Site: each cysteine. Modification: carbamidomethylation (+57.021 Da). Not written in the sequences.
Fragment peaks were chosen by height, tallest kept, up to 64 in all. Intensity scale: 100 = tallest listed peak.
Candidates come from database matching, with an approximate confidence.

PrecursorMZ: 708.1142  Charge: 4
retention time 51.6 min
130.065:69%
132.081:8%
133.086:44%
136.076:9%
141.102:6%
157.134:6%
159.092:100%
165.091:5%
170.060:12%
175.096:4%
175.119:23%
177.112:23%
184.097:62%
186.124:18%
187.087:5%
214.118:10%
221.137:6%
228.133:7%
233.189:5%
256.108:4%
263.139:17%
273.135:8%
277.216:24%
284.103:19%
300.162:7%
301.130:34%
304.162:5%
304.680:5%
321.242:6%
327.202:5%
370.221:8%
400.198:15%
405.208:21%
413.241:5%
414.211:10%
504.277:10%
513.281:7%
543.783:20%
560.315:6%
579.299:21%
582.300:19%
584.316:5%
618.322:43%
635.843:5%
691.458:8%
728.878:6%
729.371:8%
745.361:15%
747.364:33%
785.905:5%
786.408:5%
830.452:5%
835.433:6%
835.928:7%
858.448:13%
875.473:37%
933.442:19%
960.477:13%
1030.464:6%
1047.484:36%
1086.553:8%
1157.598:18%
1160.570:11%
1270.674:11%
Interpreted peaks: {"159.09": "Imm-W", "618.32": "y5", "1047.48": "y8", "301.13": "int(WN)", "747.36": "y6", "175.12": "y1", "405.21": "y3", "579.30": "b9(2+)", "543.78": "b8(2+)", "933.44": "y7", "582.30": "b5", "1157.60": "b9", "186.12": "a2", "400.20": "int(WNV)", "745.36": "b6", "858.45": "b7", "1160.57": "y9", "1270.67": "b10", "214.12": "b2", "504.28": "y4", "414.21": "int(IWN)", "136.08": "Imm-Y", "273.14": "int(WN-CO)", "370.22": "b3", "1086.55": "b8", "835.93": "b13(2+) M+1", "513.28": "int(IWNV)", "228.13": "int(IN)", "835.43": "b13(2+)", "1030.46": "y8-NH3", "728.88": "b11(2+)", "635.84": "b10(2+)", "413.24": "int(LK[Succinyl]A)", "304.16": "y2", "327.20": "int(NVI)", "786.41": "b12(2+) M+1", "830.45": "a7", "785.91": "b12(2+)"}
Call: NVRPDYLK[Succinyl]AIWNVINWENVTER
Reliability: confident
Monoisotopic mass: 2828.4246 Da
Intensity explained: 60%
Bonds covered: 19 of 21
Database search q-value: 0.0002
Protein: Superoxide dismutase [Mn], mitochondrial (Sod2, P09671)
Species: Mus musculus
Stretches of unproven order: N1-V2, P4-D5

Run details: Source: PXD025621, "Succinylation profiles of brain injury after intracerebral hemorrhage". Species sampled: Mus musculus. Recorded for this sample: strain: C57BL/6; material: brain tissue; treatment: sham (saline injection); time: 3 days after surgery; extract: succinyllysine-enriched peptides. Proteolytic enzyme: trypsin. Fragmentation by HCD; spectra measured on Q Exactive HF.